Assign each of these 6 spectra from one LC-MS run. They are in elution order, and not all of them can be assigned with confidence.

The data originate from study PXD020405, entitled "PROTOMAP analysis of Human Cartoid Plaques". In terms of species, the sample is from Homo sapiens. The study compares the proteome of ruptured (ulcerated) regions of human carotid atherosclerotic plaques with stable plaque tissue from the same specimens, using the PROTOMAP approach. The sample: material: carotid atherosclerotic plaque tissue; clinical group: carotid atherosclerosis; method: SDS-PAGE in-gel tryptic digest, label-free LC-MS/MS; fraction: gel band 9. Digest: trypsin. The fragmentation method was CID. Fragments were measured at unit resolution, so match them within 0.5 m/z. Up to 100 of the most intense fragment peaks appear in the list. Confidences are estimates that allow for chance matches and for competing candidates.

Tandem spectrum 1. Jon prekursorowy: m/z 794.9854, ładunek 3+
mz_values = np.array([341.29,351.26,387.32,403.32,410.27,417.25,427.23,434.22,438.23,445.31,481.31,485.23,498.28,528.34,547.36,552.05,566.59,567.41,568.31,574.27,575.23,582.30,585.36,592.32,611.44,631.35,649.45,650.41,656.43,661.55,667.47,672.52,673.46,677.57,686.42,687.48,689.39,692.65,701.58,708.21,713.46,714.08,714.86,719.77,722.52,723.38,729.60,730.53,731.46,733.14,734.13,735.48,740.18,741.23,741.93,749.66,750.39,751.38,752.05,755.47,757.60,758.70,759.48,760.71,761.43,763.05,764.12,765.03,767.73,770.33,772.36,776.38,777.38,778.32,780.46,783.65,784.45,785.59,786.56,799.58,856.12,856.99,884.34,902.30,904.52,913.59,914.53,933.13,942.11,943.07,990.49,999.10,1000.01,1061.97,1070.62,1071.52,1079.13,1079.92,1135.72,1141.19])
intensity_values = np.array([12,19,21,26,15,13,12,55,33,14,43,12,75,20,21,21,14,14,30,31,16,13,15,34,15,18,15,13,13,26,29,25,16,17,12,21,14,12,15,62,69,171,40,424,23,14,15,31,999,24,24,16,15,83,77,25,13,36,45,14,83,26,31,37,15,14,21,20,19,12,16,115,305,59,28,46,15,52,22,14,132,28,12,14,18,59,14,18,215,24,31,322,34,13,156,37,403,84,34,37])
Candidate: LLC[Carbamidomethyl]NGDNDC[Carbamidomethyl]GDQSDEANC[Carbamidomethyl]R[Methyl]R
Posterior probability: 25%
Not ruled out: LLC[Carbamidomethyl]NGDNDC[Carbamidomethyl]GDQSDE[Methyl]ANC[Carbamidomethyl]RR (20%); LLC[Carbamidomethyl]NGDNDC[Carbamidomethyl]GD[Methyl]QSDEANC[Carbamidomethyl]RR (20%); LLC[Carbamidomethyl]NGDNDC[Carbamidomethyl]GDQSD[Methyl]EANC[Carbamidomethyl]RR (15%)
Protein match: Complement component C8 beta chain (C8B, P07358)
Annotation, taking the likeliest candidate:
  741.23 y12++
  856.12 y14++
  913.59 y15++
  942.11 y16++
  999.10 y17++
  1079.13 y18++
  719.77 y18+++
  757.60 y19+++
  387.32 b3
  714.08 y18-NH3+++ or y18-H2O+++

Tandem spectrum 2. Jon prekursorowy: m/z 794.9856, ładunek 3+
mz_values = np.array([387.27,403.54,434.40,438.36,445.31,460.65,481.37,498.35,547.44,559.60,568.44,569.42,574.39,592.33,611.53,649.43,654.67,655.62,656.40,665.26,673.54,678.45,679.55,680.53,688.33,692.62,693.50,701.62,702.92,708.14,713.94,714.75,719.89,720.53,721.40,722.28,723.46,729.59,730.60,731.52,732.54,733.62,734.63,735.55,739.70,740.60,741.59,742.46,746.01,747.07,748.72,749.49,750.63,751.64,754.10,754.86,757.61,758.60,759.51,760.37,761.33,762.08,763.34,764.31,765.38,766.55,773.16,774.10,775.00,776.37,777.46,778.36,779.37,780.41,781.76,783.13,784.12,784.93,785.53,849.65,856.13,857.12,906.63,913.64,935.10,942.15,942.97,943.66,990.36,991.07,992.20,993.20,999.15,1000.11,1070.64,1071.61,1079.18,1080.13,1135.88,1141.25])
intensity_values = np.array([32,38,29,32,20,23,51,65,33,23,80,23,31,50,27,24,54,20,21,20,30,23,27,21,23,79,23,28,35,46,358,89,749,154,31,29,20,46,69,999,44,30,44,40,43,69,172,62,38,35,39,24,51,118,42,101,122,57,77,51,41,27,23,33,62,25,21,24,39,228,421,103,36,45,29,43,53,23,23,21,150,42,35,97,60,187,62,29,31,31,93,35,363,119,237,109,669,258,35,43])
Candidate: no confident match

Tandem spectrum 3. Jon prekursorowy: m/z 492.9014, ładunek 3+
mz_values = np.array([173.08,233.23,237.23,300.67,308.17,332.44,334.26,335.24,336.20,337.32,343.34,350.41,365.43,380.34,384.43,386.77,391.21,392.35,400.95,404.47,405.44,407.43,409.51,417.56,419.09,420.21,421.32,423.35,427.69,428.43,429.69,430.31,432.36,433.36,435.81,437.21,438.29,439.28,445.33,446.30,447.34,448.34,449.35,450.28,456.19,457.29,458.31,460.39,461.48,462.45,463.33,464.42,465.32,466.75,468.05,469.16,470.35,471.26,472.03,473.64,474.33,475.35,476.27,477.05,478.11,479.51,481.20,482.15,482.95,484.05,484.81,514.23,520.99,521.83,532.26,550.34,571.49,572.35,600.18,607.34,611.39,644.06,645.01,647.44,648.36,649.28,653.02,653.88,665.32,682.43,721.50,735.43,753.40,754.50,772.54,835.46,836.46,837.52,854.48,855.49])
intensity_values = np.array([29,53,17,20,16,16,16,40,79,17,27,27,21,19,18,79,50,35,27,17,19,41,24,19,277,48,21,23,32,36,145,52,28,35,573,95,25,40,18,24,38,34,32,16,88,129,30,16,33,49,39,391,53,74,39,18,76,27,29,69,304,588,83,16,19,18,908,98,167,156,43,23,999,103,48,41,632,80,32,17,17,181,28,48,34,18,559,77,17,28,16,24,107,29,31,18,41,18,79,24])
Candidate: GDYTLNNVHAC[Propionamide]AK
Posterior probability: 70%
Annotation:
  464.42 y8++
  520.99 y9++
  571.49 y10++
  653.02 y11++
  435.81 y11+++
  474.33 y12+++
  173.08 b2
  336.20 b3
  437.21 b4
  550.34 b5
  644.06 y11-H2O++
  419.09 b4-H2O
  420.21 b4-H2O isotope
  438.29 b4 isotope

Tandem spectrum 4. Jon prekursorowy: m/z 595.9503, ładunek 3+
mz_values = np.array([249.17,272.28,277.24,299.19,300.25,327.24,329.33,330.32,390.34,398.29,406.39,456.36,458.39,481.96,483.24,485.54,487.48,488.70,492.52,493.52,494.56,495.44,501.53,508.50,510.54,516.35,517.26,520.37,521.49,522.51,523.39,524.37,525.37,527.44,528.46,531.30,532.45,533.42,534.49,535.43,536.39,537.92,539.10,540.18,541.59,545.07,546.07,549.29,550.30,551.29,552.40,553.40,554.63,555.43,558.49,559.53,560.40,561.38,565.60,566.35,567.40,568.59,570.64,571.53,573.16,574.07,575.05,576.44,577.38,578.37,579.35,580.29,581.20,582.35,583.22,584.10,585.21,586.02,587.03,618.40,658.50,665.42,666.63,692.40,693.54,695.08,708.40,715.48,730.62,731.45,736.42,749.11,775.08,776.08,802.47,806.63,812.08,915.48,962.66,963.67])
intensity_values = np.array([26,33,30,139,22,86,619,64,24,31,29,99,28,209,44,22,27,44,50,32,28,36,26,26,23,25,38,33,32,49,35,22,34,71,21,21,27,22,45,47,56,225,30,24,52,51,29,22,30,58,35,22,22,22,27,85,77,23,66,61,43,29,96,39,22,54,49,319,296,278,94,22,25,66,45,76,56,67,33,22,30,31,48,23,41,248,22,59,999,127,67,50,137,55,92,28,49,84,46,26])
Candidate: unknown

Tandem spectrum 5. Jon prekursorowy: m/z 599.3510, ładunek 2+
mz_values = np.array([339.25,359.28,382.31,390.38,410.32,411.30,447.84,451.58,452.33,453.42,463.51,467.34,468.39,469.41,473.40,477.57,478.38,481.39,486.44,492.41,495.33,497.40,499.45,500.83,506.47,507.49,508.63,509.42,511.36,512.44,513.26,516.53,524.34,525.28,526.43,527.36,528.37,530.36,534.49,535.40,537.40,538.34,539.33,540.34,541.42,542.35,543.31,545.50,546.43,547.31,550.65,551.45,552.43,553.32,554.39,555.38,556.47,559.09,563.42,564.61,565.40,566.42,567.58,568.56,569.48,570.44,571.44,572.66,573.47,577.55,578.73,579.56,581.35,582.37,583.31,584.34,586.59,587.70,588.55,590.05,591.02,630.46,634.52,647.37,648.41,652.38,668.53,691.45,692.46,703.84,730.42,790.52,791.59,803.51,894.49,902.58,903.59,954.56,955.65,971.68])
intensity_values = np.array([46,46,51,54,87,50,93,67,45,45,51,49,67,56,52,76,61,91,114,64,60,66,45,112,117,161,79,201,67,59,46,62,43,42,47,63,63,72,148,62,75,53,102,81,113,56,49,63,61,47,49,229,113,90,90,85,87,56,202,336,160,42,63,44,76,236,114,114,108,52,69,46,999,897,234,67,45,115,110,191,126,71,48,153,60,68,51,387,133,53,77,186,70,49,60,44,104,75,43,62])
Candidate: LLAGLEAGLQGR
Posterior probability: 35%
Annotation:
  473.40 y4
  530.36 y5
  730.42 y7
  486.44 y10++
  468.39 b5
  668.53 b7

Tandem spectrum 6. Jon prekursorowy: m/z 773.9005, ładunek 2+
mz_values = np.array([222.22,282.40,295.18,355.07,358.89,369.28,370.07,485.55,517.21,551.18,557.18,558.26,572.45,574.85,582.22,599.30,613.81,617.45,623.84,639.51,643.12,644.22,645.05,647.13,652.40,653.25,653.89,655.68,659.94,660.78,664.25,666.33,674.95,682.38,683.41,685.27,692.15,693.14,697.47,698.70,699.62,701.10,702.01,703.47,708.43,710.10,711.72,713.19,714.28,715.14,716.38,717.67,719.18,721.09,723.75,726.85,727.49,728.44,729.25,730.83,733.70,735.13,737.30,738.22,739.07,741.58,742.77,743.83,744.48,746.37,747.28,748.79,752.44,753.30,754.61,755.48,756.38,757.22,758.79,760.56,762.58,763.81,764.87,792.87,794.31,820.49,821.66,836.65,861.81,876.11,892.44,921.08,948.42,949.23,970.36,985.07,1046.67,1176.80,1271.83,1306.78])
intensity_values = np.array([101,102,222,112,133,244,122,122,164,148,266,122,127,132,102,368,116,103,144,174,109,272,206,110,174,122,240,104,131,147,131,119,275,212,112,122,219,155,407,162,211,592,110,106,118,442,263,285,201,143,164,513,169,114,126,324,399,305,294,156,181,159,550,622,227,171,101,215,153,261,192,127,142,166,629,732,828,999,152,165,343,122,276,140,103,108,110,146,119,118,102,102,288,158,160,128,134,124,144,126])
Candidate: LKEC[Carbamidomethyl]C[Carbamidomethyl]EKPLLEK
Posterior probability: 50%
Annotation:
  599.30 y5
  727.49 y6
  717.67 y11++
  820.49 b6
  948.42 b7
  1271.83 b10
  701.10 b11++
  764.87 prec-H2O++
  949.23 b7 isotope